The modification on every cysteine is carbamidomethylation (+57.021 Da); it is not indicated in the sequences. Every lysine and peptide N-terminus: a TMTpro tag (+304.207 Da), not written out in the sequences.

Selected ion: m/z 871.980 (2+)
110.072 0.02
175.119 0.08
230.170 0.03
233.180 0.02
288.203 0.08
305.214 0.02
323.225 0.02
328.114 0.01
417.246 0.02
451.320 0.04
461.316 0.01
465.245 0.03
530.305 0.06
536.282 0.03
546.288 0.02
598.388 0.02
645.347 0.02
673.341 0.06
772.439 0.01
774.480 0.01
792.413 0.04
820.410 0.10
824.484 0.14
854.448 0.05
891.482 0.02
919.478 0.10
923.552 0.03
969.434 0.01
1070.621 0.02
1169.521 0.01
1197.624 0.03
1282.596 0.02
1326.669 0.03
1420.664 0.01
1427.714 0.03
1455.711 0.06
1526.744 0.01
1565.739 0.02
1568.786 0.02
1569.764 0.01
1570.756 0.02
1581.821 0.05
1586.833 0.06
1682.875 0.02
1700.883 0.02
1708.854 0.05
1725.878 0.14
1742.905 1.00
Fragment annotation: 451.320 (y1); 598.388 (y2); 824.484 (y4); 923.552 (y5); 1070.621 (y6); 465.245 (b1); 536.282 (b2); 673.341 (b3); 820.410 (b4); 919.478 (b5); 645.347 (a3); 792.413 (a4); 891.482 (a5); 110.072 (H immonium); 305.214 (whole tag)
Interpretation: CAHFVPEFK - 99%
Mods: only the fixed ones
Formula: C69[13C]14H125N15[15N]4O19S
Monoisotopic mass: 1741.9471 Da
Share of listed intensity explained: 25%
Backbone bonds with an ion: 7 of 8
Protein: Leukocyte elastase inhibitor (LOC103051813, A0A9F5IG69)

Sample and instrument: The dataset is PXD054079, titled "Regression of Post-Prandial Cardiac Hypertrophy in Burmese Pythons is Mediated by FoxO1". The sample under study is from Python bivittatus. Digestion: trypsin. What were the spectra measured on? Q Exactive HF-X. Peaks come from MaxQuant's processed lists, in which most multiply charged fragments are given as 1+.